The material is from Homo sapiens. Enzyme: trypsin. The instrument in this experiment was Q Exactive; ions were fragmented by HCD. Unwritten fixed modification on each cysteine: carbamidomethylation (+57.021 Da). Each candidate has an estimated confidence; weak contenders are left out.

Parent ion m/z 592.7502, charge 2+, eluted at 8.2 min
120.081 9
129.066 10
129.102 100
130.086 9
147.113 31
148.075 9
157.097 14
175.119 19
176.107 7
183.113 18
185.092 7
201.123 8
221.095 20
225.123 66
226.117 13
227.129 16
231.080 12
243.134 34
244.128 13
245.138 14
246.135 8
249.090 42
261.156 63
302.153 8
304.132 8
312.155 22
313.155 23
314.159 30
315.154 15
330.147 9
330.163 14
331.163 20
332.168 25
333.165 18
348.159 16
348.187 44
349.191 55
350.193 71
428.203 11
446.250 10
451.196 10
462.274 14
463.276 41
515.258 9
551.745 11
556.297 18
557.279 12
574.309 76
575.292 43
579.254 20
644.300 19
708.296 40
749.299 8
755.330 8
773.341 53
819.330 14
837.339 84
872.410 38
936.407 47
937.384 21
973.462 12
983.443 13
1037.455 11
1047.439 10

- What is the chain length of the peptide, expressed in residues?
  Number of residues: 9.

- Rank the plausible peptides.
  M[Oxidation]TVEEQM[Oxidation]ER 0.99

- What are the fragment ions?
  175.119: y1, 185.092: b2-CH4SO, 221.095: a2, 231.080: b2-H2O, 249.090: b2, 312.155: int TVE-H2O, 330.147: b3-H2O, 330.163: int TVE, 348.159: b3, 451.196: y3, 515.258: y4-CH4SO, 579.254: y4, 644.300: y5-CH4SO, 708.296: y5, 773.341: y6-CH4SO, 819.330: y6-H2O, 837.339: y6, 872.410: y7-CH4SO, 936.407: y7, 973.462: y8-CH4SO, 1037.455: y8

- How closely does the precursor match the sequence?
  Since the calculated m/z is 592.7497, the error works out to +0.8 ppm.

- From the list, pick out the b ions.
  b2 and b3.

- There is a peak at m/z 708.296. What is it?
  That peak, m/z 708.296, is y5: the last 5 residues (EQMER), charge 1+.

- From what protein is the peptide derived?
  Pleckstrin homology domain-containing family A member 5 (PLEKHA5, Q9HAU0), residues 900 to 908.